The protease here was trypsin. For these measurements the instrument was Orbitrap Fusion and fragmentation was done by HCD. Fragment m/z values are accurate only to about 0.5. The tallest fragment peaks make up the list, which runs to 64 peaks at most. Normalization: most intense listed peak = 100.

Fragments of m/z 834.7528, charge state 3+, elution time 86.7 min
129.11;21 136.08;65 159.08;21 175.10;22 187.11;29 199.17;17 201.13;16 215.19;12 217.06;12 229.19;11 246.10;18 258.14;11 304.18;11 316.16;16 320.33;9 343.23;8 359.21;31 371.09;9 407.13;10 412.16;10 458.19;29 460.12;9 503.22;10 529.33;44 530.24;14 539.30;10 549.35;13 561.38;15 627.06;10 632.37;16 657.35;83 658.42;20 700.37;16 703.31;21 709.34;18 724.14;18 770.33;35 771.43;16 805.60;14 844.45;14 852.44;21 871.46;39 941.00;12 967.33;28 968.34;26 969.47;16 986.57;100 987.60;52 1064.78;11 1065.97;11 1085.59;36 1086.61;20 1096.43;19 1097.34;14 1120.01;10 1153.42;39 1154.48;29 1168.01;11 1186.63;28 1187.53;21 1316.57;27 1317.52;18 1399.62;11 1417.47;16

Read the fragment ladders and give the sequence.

The precursor ion (m/z 834.7528, charge 3+) has a neutral mass of 2501.237 Da.

From the C-terminus, the y series, with water plus one proton (19.018) as its origin:
y1 175.10: +156.08 = R
y2 246.10: +71.00 = A
y3 359.21: +113.11 = L/I
y4 458.19: +98.98 = V
y5 529.33: +71.14 = A
y6 657.35: +128.02 = K/Q
y7 770.33: +112.98 = L/I
y8 871.46: +101.13 = T
y9 986.57: +115.11 = D
y10 1085.59: +99.02 = V
y11 1186.63: +101.04 = T
From the final y ion to the whole peptide (MH+): 1315.61 = an unassigned stretch

b series read N-terminus first; origin at a proton (1.007):
b2 304.18: +303.17 = perhaps F + R, or M(+15.99) + R (order unknown)
b4 561.38: +257.20 = perhaps A + W, or E + K/Q, or R + T (order unknown)
b6 852.44: +291.06 = perhaps K/Q + Y (order unknown)
b7 967.33: +114.89 = D
b8 1096.43: +129.10 = E
b9 1153.42: +56.99 = G
b10 1316.57: +163.15 = Y
b11 1417.47: +100.90 = T

Sequence with mass gaps: <gap 303.17><gap 257.20><gap 291.06>DEGYTVDTL(K/Q)AVLAR. Leu and Ile weigh the same, so both are written L.

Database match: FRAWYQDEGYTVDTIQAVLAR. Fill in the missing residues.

303.17: FR, 303.170 by calculation
257.20: AW, 257.116 by calculation
291.06: YQ, 291.122 by calculation
Total: 2501.234 Da calculated, 2501.237 Da from the precursor.

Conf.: 0.99
Peaks accounted for: 136.08 [imm. Y]; 159.08 [imm. W]; 175.10 [y_1]; 246.10 [y_2]; 304.18 [b_2]; 359.21 [y_3]; 458.19 [y_4]; 529.33 [y_5]; 530.24 [y_5 iso1]; 561.38 [b_4]; 657.35 [y_6]; 658.42 [y_6 iso1]; 700.37 [b_11-H2O^2]; 709.34 [b_11^2]; 770.33 [y_7]; 771.43 [y_7 iso1]; 852.44 [b_6]; 871.46 [y_8]; 967.33 [b_7]; 986.57 [y_9]; 1064.78 [y_18^2]; 1085.59 [y_10]; 1086.61 [y_10 iso1]; 1096.43 [b_8]; 1097.34 [b_8 iso1]; 1120.01 [b_19-H2O^2]; 1153.42 [b_9]; 1154.48 [b_9 iso1]; 1186.63 [y_11]; 1187.53 [y_11 iso1]; 1316.57 [b_10]; 1317.52 [b_10 iso1]; 1417.47 [b_11]